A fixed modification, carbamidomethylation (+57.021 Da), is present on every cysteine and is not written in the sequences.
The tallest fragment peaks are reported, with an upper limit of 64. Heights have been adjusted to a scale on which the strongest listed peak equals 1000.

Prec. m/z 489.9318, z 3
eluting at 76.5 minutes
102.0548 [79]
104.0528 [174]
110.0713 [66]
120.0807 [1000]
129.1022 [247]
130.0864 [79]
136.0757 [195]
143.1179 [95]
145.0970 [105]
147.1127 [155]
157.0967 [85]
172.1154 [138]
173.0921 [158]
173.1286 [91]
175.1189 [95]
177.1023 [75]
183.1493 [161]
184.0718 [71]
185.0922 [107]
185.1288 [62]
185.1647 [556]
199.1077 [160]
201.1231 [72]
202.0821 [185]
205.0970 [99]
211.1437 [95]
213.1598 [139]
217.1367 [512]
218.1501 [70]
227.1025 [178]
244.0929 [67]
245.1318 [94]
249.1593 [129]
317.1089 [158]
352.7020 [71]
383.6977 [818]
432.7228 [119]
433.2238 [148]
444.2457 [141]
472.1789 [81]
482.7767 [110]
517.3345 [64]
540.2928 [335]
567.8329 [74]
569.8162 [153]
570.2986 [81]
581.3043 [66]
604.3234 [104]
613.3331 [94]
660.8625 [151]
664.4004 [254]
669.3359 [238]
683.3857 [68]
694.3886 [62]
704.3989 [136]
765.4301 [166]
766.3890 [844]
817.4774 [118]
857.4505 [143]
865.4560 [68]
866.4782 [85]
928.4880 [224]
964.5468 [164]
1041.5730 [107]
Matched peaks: imm(F) 120.08, y1-H2O 129.10, y9 964.55, y1 147.11, y13^2+ 660.86, y8 817.48, y9^2+ 482.78, b2 205.10, imm(E) 102.05, y1-NH3 130.09, a2 177.10, y11^2+ 567.83
Proposed sequence: FGEGIFGADKVLSK (confidence 90%)
Mods: none | Calculated mass: 1466.7769 Da | Precursor mass error: -2.3 ppm | Intensity explained: 21% | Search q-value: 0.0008 | Measured neutral mass: 1466.774 Da | Residues the ladder does not order: G4-I5, G7-S13
Likely co-fragmented peptide: MISPLAYIHPEAK (3+), giving y2 218.15, b2 245.13, y4 444.25, y5 581.30, b6 613.33, y6 694.39, y7 857.45, y8 928.49, y9 1041.57

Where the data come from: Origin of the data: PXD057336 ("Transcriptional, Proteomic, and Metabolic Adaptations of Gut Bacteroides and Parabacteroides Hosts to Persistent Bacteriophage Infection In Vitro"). Pellets and lyophilized supernatants were lysed in SDS/TEAB, reduced with DTT, alkylated with IAA and trypsin-digested on S-Trap columns. 1D nanoLC-MS/MS ran on a 75 cm C18 column with a 140 min gradient on an Orbitrap Exploris 480, top-15 DDA. Protease for the digest: trypsin. Peptides were fragmented with HCD and the spectra were recorded on Orbitrap Exploris 480.